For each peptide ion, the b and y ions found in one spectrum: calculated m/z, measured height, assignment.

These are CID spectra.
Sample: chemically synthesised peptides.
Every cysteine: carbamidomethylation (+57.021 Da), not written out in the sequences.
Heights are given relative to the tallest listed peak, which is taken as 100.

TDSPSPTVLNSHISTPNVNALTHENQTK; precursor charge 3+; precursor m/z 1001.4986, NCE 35
304.114 1 b3
310.156 1 y5^2
376.219 1 y3
401.167 4 b4
429.209 3 y7^2
485.751 3 y8^2
488.199 5 b5
490.262 8 y4
521.270 1 y9^2
578.291 8 y10^2
585.251 3 b6
618.796 8 b12^2
619.305 10 y5
675.338 6 b13^2
684.847 3 y12^2
686.299 6 b7
733.373 26 y13^2
756.363 12 y6
769.378 10 b15^2
783.897 13 y14^2
785.368 6 b8
817.905 5 b16^2
827.413 33 y15^2
857.411 27 y7
898.452 18 b9
924.460 36 b18^2
952.485 25 y17^2
970.495 23 y8
1012.495 4 b10
1017.000 4 b20^2
1041.532 8 y9
1053.022 17 y19^2
1073.542 8 b21^2
1099.527 36 b11
1109.564 50 y20^2
1124.066 26 b22^2
1155.575 19 y10
1159.098 6 y21^2
1192.596 2 b23^2
1209.622 14 y22^2
1236.585 8 b12
1254.644 11 y11
1257.117 11 b24^2
1258.149 100 y23^2
1314.138 8 b25^2
1349.670 8 b13
1350.191 43 y25^2
1368.687 3 y12
1378.168 3 b26^2
1436.702 7 b14
1451.220 1 y27^2
1465.739 13 y13
1537.749 8 b15
1566.787 8 y14
1653.819 8 y15
1766.903 3 y16
1847.913 1 b18
1903.962 1 y17
1990.994 1 y18

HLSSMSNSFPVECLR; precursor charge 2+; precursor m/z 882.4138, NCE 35
251.150 6 b2
288.203 4 y2
338.182 2 b3
379.169 6 b7^2
425.214 8 b4
448.234 13 y3
504.253 3 y8^2
556.255 9 b5
561.274 4 y9^2
577.276 14 y4
594.279 4 b11^2
643.287 14 b6
658.801 2 b12^2
670.310 7 y11^2
676.345 8 y5
713.826 12 y12^2
738.816 8 b13^2
757.330 15 b7
757.342 15 y13^2
773.397 100 y6
795.358 6 b14^2
813.884 19 y14^2
844.362 15 b8
920.466 24 y7
991.430 35 b9
1007.498 22 y8
1088.483 3 b10
1121.541 23 y9
1187.551 12 b11
1208.573 43 y10
1316.594 9 b12
1339.613 26 y11
1426.645 21 y12
1476.625 2 b13
1513.677 91 y13
1589.709 9 b14
1626.761 7 y14

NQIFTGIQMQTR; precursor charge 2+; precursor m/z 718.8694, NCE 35
243.109 25 b2
276.167 15 y2
356.193 38 b3
388.708 3 y6^2
404.225 11 y3
417.219 1 y7^2
467.742 3 y8^2
503.261 15 b4
535.266 17 y4
541.277 4 y9^2
604.309 16 b5
661.330 8 b6
661.848 8 y11^2
663.324 44 y5
774.414 21 b7
776.408 13 y6
833.430 46 y7
902.473 13 b8
934.477 53 y8
1033.514 10 b9
1081.546 100 y9
1161.572 19 b10
1194.630 64 y10
1262.620 7 b11

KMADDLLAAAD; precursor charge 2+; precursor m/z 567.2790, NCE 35
205.082 14 y2
260.143 1 b2
276.119 6 y3
281.121 1 b5^2
331.180 1 b3
347.156 7 y4
394.205 1 b7^2
429.723 3 b8^2
446.207 2 b4
460.240 4 y5
465.242 46 b9^2
500.760 100 b10^2
561.234 1 b5
573.324 1 y6
674.318 5 b6
688.351 1 y7
787.402 18 b7
803.378 1 y8
858.439 26 b8
874.415 1 y9
929.476 46 b9
1000.513 4 b10
1005.456 1 y10

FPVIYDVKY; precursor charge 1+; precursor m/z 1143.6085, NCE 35
344.197 5 b3
409.245 4 y3
457.281 12 b4
524.271 8 y4
620.344 20 b5
687.335 40 y5
735.371 89 b6
800.419 25 y6
834.440 100 b7
899.487 5 y7
962.535 88 b8
996.540 4 y8

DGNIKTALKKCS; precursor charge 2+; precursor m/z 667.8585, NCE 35
266.081 2 y2
287.099 2 b3
315.166 1 b6^2
394.175 3 y3
400.183 3 b4
404.223 1 y7^2
407.227 1 b8^2
468.271 3 y8^2
471.274 3 b9^2
522.270 7 y4
524.813 11 y9^2
535.322 7 b10^2
610.345 36 y11^2
615.337 100 b11^2
629.325 6 b6
700.362 3 b7
706.392 3 y6
807.439 7 y7
813.446 8 b8
935.534 4 y8
941.541 5 b9
1048.618 5 y9
1069.636 3 b10
1162.661 1 y10
1229.667 1 b11

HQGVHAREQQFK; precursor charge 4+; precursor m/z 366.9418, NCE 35
147.113 5 y1
162.077 1 b3^2
187.096 1 b5^3
211.611 1 b4^2
211.624 1 y3^2
262.809 2 b7^3
266.125 26 b2
279.152 1 y6^3
280.140 23 b5^2
294.181 4 y2
302.831 1 y7^3
305.823 7 b8^3
315.659 4 b6^2
323.146 15 b3
340.174 4 y5^2
348.509 92 b9^3
348.518 92 y8^3
391.195 63 b10^3
400.548 12 y10^3
418.225 6 y6^2
422.215 31 b4
422.240 31 y3
453.743 100 y7^2
458.231 9 b8^2
522.260 60 b9^2
522.273 60 y8^2
550.298 1 y4
559.274 2 b5
586.289 56 b10^2
600.318 1 y10^2
630.311 1 b6
679.341 1 y5
906.479 1 y7
1043.513 1 b9
1043.538 1 y8

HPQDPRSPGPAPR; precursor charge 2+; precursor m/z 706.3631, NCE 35
235.119 7 b2
272.172 1 y2
341.188 6 y7^2
343.209 1 y3
363.178 1 b3
366.183 1 b6^2
419.238 1 y8^2
440.262 1 y4
458.225 1 b8^2
467.764 41 y9^2
478.204 36 b4
497.283 1 y5
525.278 2 y10^2
535.262 1 b10^2
570.781 1 b11^2
575.257 1 b5
589.307 19 y11^2
594.336 4 y6
619.307 3 b12^2
637.834 15 y12^2
681.368 5 y7
731.358 2 b6
818.390 1 b7
837.469 1 y8
915.443 1 b8
934.522 100 y9
972.465 1 b9
1049.549 6 y10
1140.554 1 b11
1177.607 1 y11
1237.607 1 b12
1274.660 1 y12

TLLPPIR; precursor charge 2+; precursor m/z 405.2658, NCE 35
175.119 1 y1
215.139 52 b2
241.658 6 y4^2
288.203 1 y2
298.200 24 y5^2
328.223 53 b3
354.742 1 y6^2
385.256 3 y3
425.276 1 b4
482.309 100 y4
522.329 1 b5
595.393 70 y5
635.413 1 b6
708.477 1 y6

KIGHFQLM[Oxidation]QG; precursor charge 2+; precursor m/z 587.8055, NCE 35
204.098 7 y2
242.186 4 b2
292.171 1 b5^2
299.208 2 b3
351.133 17 y3
356.200 1 b6^2
412.742 3 b7^2
436.267 20 b4
464.217 12 y4
467.216 1 y8^2
486.260 18 b8^2
523.758 3 y9^2
550.289 100 b9^2
583.335 1 b5
592.276 1 y5
711.394 19 b6
739.344 12 y6
824.478 36 b7
876.403 5 y7
933.425 9 y8
971.513 33 b8
1046.509 5 y9